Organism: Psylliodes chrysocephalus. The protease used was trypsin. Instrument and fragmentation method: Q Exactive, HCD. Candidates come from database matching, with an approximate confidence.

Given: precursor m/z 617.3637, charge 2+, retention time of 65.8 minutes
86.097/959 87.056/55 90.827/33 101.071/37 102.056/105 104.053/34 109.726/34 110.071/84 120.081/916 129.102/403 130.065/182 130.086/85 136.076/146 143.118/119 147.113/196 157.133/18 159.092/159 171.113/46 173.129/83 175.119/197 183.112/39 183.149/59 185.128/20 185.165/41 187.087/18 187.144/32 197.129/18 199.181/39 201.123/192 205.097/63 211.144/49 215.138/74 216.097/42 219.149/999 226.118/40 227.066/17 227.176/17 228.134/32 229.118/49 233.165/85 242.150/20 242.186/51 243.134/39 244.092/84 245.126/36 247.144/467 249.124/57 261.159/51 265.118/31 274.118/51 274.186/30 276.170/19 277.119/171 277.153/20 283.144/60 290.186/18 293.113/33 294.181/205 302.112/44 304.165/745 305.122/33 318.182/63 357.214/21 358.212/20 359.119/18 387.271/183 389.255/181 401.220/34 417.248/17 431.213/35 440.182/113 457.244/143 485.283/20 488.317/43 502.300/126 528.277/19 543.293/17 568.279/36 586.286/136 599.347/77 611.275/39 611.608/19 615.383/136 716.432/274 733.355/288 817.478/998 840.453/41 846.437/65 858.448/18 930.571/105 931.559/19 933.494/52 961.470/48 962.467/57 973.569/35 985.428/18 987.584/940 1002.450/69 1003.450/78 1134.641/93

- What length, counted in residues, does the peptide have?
  Peptide length = 11 residues.

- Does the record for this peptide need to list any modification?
  None.

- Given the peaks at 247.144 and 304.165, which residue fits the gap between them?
  The residue mass of glycine (G) is 57.021, which matches the gap of 57.021.

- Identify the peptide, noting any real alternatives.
  VFGITTLDIVR
Estimated confidence: very strong, 99%

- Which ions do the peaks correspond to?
  175.119 y1 +R
274.186 y2 +V
387.271 y3 +I
502.300 y4 +D
615.383 y5 +L
716.432 y6 +T
817.478 y7 +T
930.571 y8 +I
987.584 y9 +G
1134.641 y10 +F
247.144 b2 +VF
304.165 b3 +G
417.248 b4 +I
219.149 a2
276.170 a3
389.255 a4
143.118 GI-CO internal
171.113 GI internal
187.144 IT-CO internal
197.129 IT-H2O internal
201.123 LD-CO internal
205.097 FG internal
215.138 IT internal
229.118 LD internal
318.182 FGI internal
431.213 TTLD internal
86.097 L/I immonium
120.081 F immonium

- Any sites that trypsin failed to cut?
  Zero.